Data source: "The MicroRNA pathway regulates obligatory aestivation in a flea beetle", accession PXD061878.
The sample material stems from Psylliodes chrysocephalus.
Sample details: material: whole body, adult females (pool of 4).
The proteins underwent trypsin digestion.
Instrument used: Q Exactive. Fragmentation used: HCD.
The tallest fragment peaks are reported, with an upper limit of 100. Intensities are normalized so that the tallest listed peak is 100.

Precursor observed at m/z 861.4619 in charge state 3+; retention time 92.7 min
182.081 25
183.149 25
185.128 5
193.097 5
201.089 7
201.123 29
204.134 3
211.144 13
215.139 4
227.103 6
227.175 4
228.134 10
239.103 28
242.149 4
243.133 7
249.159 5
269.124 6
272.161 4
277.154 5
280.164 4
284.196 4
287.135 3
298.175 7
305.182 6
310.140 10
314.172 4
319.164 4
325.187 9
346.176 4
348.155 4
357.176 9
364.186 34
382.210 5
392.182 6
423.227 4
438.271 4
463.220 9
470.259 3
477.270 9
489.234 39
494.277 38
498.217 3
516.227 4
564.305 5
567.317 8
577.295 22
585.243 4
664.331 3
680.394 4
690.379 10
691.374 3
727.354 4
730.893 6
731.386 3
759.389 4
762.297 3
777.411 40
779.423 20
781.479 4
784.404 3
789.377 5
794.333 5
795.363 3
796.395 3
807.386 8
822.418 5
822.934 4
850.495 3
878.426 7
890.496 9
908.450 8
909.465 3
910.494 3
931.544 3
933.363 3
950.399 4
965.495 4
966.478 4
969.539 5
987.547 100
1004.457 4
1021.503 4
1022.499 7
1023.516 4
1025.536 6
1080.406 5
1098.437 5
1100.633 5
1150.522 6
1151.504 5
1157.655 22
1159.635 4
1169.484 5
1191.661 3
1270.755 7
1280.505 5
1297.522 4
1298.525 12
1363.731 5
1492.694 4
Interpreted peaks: {"204.134": "y2 +GK", "781.479": "y8", "910.494": "y9 +E", "1363.731": "y13", "730.893": "y14++ +P", "779.423": "y15++ +P", "822.934": "y16++ +S", "965.495": "y19++ +DAV", "211.144": "b2 +PI", "438.271": "b4 +IN", "1025.536": "b10", "183.149": "a2"}
Ranking:
  PIINTNDAVSPPPQIDEPIGGRPGK: moderate, 80%
  anything else: very low, 20%
Precursor neutral mass: 2581.364 Da